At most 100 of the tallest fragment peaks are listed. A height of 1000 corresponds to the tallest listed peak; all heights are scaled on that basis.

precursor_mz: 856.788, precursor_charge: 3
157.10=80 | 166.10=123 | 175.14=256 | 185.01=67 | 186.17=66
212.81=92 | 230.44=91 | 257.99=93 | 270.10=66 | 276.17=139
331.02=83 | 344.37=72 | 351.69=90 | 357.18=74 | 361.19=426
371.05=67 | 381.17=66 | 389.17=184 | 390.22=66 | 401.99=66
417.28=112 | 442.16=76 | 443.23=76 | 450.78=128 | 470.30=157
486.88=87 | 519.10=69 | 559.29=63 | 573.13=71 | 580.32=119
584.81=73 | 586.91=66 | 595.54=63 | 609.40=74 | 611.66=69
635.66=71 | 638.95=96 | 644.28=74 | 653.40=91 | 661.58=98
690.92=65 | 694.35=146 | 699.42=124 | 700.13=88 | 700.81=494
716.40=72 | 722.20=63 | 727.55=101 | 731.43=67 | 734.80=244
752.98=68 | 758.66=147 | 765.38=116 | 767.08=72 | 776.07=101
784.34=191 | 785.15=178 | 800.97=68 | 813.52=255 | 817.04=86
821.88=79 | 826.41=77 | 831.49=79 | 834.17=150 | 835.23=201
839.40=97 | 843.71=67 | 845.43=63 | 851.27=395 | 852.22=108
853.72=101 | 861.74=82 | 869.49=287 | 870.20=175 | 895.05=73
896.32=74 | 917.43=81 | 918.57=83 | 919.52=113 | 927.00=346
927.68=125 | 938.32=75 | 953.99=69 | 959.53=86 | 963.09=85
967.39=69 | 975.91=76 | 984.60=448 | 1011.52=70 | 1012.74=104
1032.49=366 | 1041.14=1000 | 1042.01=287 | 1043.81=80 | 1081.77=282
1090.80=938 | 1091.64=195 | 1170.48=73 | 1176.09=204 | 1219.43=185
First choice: MSGLVLDDAVVAPERDVVLEERR
Certainty: 99%
Elemental formula: C109H186N32O37S; Calculated monoisotopic mass: 2567.3377 Da; Backbone bonds with an ion: 14 of 22; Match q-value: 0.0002; Precursor neutral mass: 2567.342 Da
Peak labels:
175.14,y1
331.02,y2
166.10,y2^2+
351.69,y5^2+
450.78,y7^2+
734.80,y12^2+
834.17,y14^2+
869.49,y15^2+
580.32,y15^3+
927.00,y16^2+
984.60,y17^2+
1041.14,y18^2+
1090.80,y19^2+
727.55,y19^3+
765.38,y20^3+
1176.09,y21^2+
1219.43,y22^2+
276.17,b3
389.17,b4
716.40,b7
831.49,b8
835.23,b16^2+
1081.77,y19-H2O^2+
257.99,b3-H2O
470.30,b5-H2O
361.19,a4
699.42,y11^2+ or b14^2+
813.52,b8-H2O or y22^3+
390.22,b4 M+1

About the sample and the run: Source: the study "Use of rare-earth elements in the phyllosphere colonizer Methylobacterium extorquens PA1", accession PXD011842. The analysed material came from Methylorubrum extorquens PA1. The sample: strain: PA1; material: bacterial cells. Digestion: trypsin. Fragmentation was carried out by HCD, with Orbitrap Fusion as the instrument. Fragment masses are of low resolution, good to about 0.5 m/z.